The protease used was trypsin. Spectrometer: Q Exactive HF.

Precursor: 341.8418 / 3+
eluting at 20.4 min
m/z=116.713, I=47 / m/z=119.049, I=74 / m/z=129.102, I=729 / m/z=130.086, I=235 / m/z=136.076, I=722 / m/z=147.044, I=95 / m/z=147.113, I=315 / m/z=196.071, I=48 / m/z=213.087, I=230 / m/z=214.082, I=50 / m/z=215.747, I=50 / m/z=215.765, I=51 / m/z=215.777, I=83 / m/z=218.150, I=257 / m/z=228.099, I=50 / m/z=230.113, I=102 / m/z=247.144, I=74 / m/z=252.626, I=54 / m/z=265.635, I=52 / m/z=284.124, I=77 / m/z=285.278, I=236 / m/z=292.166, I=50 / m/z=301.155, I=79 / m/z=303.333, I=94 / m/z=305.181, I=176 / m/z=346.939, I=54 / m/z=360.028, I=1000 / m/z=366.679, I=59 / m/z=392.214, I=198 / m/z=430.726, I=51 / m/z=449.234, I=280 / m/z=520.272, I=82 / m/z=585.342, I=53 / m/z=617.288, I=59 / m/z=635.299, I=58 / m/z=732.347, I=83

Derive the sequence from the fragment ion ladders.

The neutral mass of the precursor (m/z 341.8418, 3+) is 1022.504 Da.

Stepping through the y ions from the C-terminus, beginning from water plus a proton (19.018):
y1 147.113: +128.095 = K
y2 218.150: +71.037 = A
y3 305.181: +87.031 = S
y4 392.214: +87.033 = S
y5 449.234: +57.020 = G
y6 520.272: +71.038 = A
y7 635.299: +115.027 = D
y8 732.347: +97.048 = P
Interval from the last y ion to the full peptide (MH+): 291.16 = a gap that fits K + Y (order open)

Result: <gap 291.16>PDAGSSAK, incomplete where a mass is shown.

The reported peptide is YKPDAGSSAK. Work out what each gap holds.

YK weighs 291.158, for the gap of 291.16.
The peptide's calculated mass is 1022.503 Da.

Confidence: confident, 99%
Fragment ions:
m/z 147.113: y1
m/z 218.150: y2
m/z 305.181: y3
m/z 392.214: y4
m/z 449.234: y5
m/z 520.272: y6
m/z 635.299: y7
m/z 732.347: y8
m/z 366.679: y8(2+)
m/z 430.726: y9(2+)
m/z 292.166: b2
m/z 252.626: b4(2+)
m/z 129.102: y1-H2O
m/z 130.086: y1-NH3
m/z 617.288: y7-H2O
m/z 213.087: int. PD
m/z 284.124: int. PDA
m/z 136.076: Y immonium